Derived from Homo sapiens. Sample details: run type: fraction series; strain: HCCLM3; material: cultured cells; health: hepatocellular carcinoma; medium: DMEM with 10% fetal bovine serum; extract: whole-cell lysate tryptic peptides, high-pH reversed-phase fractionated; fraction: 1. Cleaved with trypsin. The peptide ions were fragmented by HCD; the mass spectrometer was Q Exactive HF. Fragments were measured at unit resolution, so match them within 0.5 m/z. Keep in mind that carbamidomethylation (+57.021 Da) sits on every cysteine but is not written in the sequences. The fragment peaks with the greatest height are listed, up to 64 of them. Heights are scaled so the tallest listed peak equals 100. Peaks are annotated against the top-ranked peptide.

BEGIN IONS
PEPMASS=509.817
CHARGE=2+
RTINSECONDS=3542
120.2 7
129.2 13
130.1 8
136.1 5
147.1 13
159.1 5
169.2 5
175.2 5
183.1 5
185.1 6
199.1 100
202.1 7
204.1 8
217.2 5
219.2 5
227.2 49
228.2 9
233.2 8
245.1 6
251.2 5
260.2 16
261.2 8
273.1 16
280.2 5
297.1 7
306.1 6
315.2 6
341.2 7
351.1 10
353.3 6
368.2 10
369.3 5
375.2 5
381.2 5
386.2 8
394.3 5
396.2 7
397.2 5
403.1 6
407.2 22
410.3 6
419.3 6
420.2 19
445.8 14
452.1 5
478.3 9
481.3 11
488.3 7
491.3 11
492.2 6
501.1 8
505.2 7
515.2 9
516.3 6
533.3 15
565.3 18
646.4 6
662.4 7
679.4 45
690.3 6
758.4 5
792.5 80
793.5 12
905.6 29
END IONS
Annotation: y1 +K 147.1; y2 +L 260.2; y3 +F 407.2; y4 +A 478.3; y5 +S 565.3; y6 +N 679.4; y7 +I 792.5; y8 +L 905.6; b2 +IL 227.2; y6-NH3 662.4; a2 199.1; imm F 120.2; y7 M+1 793.5
Sequences that fit:
1. ILINSAFLK | very strong, 99%
Mods: none; Formula: C49H83N11O12; Calculated monoisotopic mass: 1017.6223 Da; Source protein: Integrator complex subunit 7 (INTS7, Q9NVH2); Protein positions: 59-67; Observed mass: 1017.619 Da; Order not fixed by the main ion series: none